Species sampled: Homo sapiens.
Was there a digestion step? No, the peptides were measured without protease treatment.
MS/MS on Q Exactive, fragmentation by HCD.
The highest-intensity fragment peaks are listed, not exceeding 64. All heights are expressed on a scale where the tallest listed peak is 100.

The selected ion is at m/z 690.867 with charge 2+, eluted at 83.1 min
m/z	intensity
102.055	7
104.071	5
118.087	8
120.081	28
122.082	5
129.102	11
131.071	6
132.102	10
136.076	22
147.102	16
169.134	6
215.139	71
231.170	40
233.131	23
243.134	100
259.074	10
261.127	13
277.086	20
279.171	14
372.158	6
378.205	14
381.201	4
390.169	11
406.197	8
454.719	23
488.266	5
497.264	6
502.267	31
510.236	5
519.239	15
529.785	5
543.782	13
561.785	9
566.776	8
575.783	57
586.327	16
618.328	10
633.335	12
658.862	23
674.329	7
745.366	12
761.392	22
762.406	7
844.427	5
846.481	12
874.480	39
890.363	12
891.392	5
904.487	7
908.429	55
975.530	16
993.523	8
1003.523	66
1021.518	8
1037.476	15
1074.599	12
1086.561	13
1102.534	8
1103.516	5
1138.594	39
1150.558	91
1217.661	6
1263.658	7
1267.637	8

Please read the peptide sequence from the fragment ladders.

With m/z 690.867 and charge 2+, the precursor has a neutral mass of 1379.719 Da.

y-ion ladder, read starting at the C-terminus, from H2O plus a proton (19.018):
y1 118.087: +99.069 = V
y2 231.170: +113.083 = L/I
y3 378.205: +147.035 = M(+15.99)
y? 904.487: +526.282 = an unassigned stretch
y? 975.530: +71.043 = A
y? 1138.594: +163.064 = Y
y? 1267.637: +129.043 = E
The whole peptide (MH+) lies 113.09 above the last y ion, matching L/I

The b-ion series, read from the N-terminus, with a start of 1.007 (one proton):
b2 243.134: +242.127 = a gap, perhaps E + L/I, or K + N
b3 406.197: +163.063 = Y
b5 633.335: +227.138 = a gap, perhaps A + R, or L/I + N, or Q + V
b6 761.392: +128.057 = Q
b7 874.480: +113.088 = L/I
b8 1003.523: +129.043 = E
b9 1150.558: +147.035 = M(+15.99)
From the final b ion to the whole peptide (MH+ minus water): 212.16 = a gap, perhaps L/I + V

From b 633.335, y 904.487 and the neutral mass: 156.09 = R

Spectrum assigned to IEYARQLEM[Oxidation]IV (calc. 1379.712 Da). The masses do not tell L from I, so that choice is not read from the ladders.

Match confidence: 0.99
Peak labels: 118.087 = y1 | 231.170 = y2 | 378.205 = y3 | 904.487 = y7 | 975.530 = y8 | 488.266 = y8^2 | 1138.594 = y9 | 1267.637 = y10 | 243.134 = b2 | 406.197 = b3 | 633.335 = b5 | 761.392 = b6 | 381.201 = b6^2 | 874.480 = b7 | 1003.523 = b8 | 502.267 = b8^2 | 1150.558 = b9 | 575.783 = b9^2 | 1074.599 = y9-CH4SO | 1086.561 = b9-CH4SO | 566.776 = b9-H2O^2 | 215.139 = a2 | 846.481 = a7 | 658.862 = prec-CH4SO^2 | 233.131 = int(M[Oxidation]I-CO) | 259.074 = int(EM[Oxidation]-H2O) | 261.127 = int(M[Oxidation]I) | 277.086 = int(EM[Oxidation]) | 372.158 = int(LEM[Oxidation]-H2O) | 390.169 = int(LEM[Oxidation]) | 102.055 = imm. E | 136.076 = imm. Y